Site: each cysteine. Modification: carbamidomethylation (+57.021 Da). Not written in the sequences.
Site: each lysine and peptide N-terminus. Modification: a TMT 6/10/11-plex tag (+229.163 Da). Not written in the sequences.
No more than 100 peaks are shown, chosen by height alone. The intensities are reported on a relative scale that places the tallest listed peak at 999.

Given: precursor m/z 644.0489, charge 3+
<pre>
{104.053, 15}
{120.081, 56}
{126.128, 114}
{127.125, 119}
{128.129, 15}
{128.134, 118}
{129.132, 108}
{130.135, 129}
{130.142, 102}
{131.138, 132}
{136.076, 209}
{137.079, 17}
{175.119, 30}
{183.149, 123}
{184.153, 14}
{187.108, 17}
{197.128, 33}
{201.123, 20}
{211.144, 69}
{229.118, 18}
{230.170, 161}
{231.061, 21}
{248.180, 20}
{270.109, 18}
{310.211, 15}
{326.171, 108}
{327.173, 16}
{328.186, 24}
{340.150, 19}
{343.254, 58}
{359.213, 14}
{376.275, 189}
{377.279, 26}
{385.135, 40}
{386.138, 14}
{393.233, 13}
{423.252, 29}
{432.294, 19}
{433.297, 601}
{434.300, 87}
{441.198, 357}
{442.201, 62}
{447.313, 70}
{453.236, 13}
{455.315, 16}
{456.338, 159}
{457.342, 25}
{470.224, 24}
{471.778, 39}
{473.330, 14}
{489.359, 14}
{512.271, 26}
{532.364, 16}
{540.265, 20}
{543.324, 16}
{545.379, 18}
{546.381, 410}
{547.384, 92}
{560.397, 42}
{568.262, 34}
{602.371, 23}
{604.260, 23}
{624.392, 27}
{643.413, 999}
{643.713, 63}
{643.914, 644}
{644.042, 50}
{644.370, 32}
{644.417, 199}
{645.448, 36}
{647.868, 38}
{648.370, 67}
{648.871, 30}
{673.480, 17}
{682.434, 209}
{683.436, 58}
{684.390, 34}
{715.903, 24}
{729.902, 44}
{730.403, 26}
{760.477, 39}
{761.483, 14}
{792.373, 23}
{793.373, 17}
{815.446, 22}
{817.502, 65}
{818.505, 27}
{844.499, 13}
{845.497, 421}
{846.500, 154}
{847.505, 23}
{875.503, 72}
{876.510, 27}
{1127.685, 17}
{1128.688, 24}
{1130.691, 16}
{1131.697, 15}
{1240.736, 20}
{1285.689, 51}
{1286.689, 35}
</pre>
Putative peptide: ILPEYPIDDVLGK
ID confidence: secure, 99%
Modifications: only the fixed ones; Molecular formula: C85[13C]8H150N16[15N]2O25; Mass error: +1.0 ppm; Intensity explained: 61%; Bonds covered: 10 of 12; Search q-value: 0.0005; Residues whose order the peaks leave open: P3-E4, P6-I7
What each peak is:
ion	m/z
y1	376.275
y2	433.297
y3	546.381
y5	760.477
y6	875.503
y8(2+)	543.324
b1	343.254
b2	456.338
b4	682.434
b5	845.497
b9	1285.689
a5	817.502
LP-CO internal	183.149
ID-CO internal	201.123
LP internal	211.144
ID internal	229.118
DD internal	231.061
PID internal	326.171
DVL internal	328.186
PIDD internal	441.198
PIDDV internal	540.265
imm. Y	136.076
whole tag	230.170
reporter	126.128
reporter	127.125
reporter	128.129
reporter	128.134
reporter	129.132
reporter	130.135
reporter	130.142
reporter	131.138
imm. Y+i	137.079
LP-CO internal+i	184.153
PID internal+i	327.173
y1+i	377.279
y2+i	434.300
PIDD internal+i	442.201
b2+i	457.342
y3+i	547.384
b4+i	683.436
y5+i	761.483
a5+i	818.505
b5+i	846.500
b5+2i	847.505
y6+i	876.510
b9+i	1286.689

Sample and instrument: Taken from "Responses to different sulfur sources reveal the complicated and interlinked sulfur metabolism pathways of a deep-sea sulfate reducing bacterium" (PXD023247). The sample was prepared from Oceanidesulfovibrio marinus. Sample conditions: run type: fraction series; strain: CS1; material: cells. Enzyme used for proteolysis: trypsin. Instrument: Q Exactive Plus, HCD.